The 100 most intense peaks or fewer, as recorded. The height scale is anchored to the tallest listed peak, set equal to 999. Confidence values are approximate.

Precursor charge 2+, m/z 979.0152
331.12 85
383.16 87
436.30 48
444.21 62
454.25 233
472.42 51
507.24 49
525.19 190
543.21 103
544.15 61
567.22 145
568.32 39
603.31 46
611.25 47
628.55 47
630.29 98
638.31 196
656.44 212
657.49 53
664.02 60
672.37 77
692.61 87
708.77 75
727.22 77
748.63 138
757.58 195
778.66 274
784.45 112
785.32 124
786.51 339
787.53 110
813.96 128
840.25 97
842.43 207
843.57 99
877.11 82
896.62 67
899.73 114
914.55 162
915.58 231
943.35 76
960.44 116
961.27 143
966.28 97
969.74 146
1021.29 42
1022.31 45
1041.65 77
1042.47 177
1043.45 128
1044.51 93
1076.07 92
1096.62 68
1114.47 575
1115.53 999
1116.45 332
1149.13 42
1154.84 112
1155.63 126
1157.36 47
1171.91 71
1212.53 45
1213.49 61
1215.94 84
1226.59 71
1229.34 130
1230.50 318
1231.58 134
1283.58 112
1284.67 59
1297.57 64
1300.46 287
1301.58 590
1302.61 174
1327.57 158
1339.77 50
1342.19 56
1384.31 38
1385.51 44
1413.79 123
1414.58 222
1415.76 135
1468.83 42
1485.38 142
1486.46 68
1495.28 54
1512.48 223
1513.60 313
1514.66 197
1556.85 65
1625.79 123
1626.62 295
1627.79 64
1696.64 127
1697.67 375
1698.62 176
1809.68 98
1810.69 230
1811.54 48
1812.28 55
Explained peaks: [(1115.53, "y10"), (1301.58, "y12"), (1697.67, "b17"), (786.51, "y7"), (1116.45, "y10 iso1"), (1230.50, "y11"), (1513.60, "b15"), (1626.62, "b16"), (454.25, "b5-H2O"), (915.58, "y8"), (1810.69, "b18"), (1414.58, "y13"), (656.44, "b7"), (842.43, "b9"), (1514.66, "b15 iso1"), (638.31, "b7-H2O"), (525.19, "b6-H2O"), (1042.47, "b11"), (1698.62, "b17 iso1"), (1302.61, "y12 iso1"), (1327.57, "b13"), (969.74, "parent-H2O^2+"), (1415.76, "y13 iso1"), (1231.58, "y11 iso1"), (813.96, "b16^2+"), (1043.45, "b11 iso1"), (1283.58, "y12-H2O"), (787.53, "y7 iso1"), (543.21, "b6"), (843.57, "b9 iso1"), (630.29, "y6"), (383.16, "b4-H2O"), (331.12, "y3"), (727.22, "b8"), (943.35, "y18^2+"), (1556.85, "y15"), (1627.79, "b16 iso1"), (1213.49, "y11-NH3"), (657.49, "b7 iso1"), (1811.54, "b18 iso1"), (1212.53, "y11-H2O")]
Interpretation: ASLEAAIADAEQ(deam)RGELAIK, probable
Chemical formula: C83H141N23O31
Calculated mass: 1956.0164 Da
Intensity explained: 57%
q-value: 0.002
Protein: Keratin, type II cytoskeletal 8 (KRT8, P05787)
Location: 329-347
Taxon: Homo sapiens
Precursor neutral mass: 1956.016 Da
Order not fixed by the main ion series: S2-E4, A10-E11, G14-E15

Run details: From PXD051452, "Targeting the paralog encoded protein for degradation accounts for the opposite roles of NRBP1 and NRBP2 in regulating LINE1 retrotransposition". Sampled organism(s): Homo sapiens. Conditions of this sample: strain: MCF-7; material: cells; extract: immunoprecipitate, in-gel trypsin digest. Proteins were proteolysed with trypsin. MS2 resolution: low (0.5 m/z tolerance).